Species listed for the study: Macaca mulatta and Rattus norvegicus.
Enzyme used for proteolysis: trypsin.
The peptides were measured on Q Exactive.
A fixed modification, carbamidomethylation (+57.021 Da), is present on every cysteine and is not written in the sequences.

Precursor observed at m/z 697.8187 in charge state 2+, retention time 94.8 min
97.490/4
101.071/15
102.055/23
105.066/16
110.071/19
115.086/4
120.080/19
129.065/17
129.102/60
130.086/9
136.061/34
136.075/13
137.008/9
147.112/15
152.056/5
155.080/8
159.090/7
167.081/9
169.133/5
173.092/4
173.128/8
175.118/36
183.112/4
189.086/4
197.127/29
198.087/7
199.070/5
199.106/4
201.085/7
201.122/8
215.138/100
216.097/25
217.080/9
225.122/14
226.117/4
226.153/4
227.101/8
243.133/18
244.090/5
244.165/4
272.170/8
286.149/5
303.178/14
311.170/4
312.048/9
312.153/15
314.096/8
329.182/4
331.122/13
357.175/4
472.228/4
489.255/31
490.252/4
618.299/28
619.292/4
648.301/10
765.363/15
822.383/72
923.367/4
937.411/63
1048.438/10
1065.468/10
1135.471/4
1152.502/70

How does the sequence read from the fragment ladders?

The neutral mass is 1393.623 Da for the 2+ precursor at m/z 697.8187.

Reading the y ions from the C-terminus, with water plus a proton (19.018) as the start:
y1 175.118: +156.100 = R
y2 303.178: +128.060 = Q
y3 489.255: +186.077 = W
y4 618.299: +129.044 = E
y5 765.363: +147.064 = F
y6 822.383: +57.020 = G
y7 937.411: +115.028 = D
y8 1065.468: +128.057 = Q
y9 1152.502: +87.034 = S
Spacing between the final y ion and MH+: 242.13 = a gap, perhaps E + L/I, or K + N

Partial sequence: [242.13 Da]SQDGFEWQR.

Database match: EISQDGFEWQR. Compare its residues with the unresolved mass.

EI accounts for the 242.13 gap (calc. 242.127).
The peptide's calculated mass is 1393.626 Da.

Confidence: very strong
Explained peaks: imm Q = 101.071, a1 = 102.055, imm F = 120.080, imm W = 159.090, internal IS-28 = 173.128, y1 = 175.118, internal IS-18 = 183.112, internal SQ-18 = 198.087, internal IS = 201.122, a2 = 215.138, internal SQ = 216.097, b2-18 = 225.122, b2 = 243.133, internal QD = 244.090, y2-17 = 286.149, y2 = 303.178, internal ISQ-18 = 311.170, b3-18 = 312.153, internal ISQ = 329.182, internal SQD = 331.122, y3-17 = 472.228, y3 = 489.255, y4 = 618.299, y5 = 765.363, y6 = 822.383, y7 = 937.411, y8-17 = 1048.438, y8 = 1065.468, y9-17 = 1135.471, y9 = 1152.502